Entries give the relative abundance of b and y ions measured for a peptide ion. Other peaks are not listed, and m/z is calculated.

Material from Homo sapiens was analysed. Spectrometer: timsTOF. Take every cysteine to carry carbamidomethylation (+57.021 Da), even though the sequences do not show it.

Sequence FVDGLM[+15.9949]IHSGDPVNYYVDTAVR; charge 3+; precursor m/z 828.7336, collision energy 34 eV
345.2245|60 "y3"
362.1711|11 "b3"
419.1925|11 "b4"
446.2722|33 "y4"
532.2766|50 "b5"
550.7722|39 "y9^2"
561.2991|25 "y5"
594.7713|38 "b11^2"
643.2977|43 "b12^2"
648.8328|26 "y11^2"
660.3675|66 "y6"
679.3120|31 "b6"
692.8319|71 "b13^2"
706.3463|26 "y12^2"
749.8534|19 "b14^2"
792.3961|24 "b7"
823.4308|100 "y7"
831.3851|19 "b15^2"
903.4445|40 "y16^2"
912.9167|31 "b16^2"
929.4550|10 "b8"
976.9622|31 "y17^2"
986.4942|11 "y8"
1016.4870|37 "b9"
1019.9644|18 "b18^2"
1062.0149|52 "y19^2"
1070.4883|39 "b19^2"
1100.5371|36 "y9"
1119.5284|34 "y20^2"
1188.5354|15 "b11"
1199.6055|37 "y10"
1296.6583|26 "y11"
1384.6566|4 "b13"
1498.6995|5 "b14"

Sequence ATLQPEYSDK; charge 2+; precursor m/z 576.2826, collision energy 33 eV
286.1761|20 "b3"
349.1718|26 "y3"
414.2347|43 "b4"
512.2351|62 "y4"
641.2777|23 "y5"
738.3304|100 "y6"
803.3934|7 "b7"
866.3890|23 "y7"
890.4254|5 "b8"
979.4731|38 "y8"

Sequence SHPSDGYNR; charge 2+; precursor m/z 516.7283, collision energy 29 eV
225.0982|30 "b2"
509.2467|16 "y4"
524.2100|8 "b5"
624.2736|14 "y5"
711.3057|19 "y6"
808.3584|100 "y7"

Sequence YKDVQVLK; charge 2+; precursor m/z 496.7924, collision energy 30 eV
260.1969|42 "y2"
292.1656|28 "b2"
359.2653|46 "y3"
407.1925|27 "b3"
487.3239|42 "y4"
506.2609|25 "b4"
586.3923|34 "y5"
634.3195|27 "b5"
701.4192|100 "y6"
733.3879|27 "b6"
829.5142|21 "y7"
846.4720|17 "b7"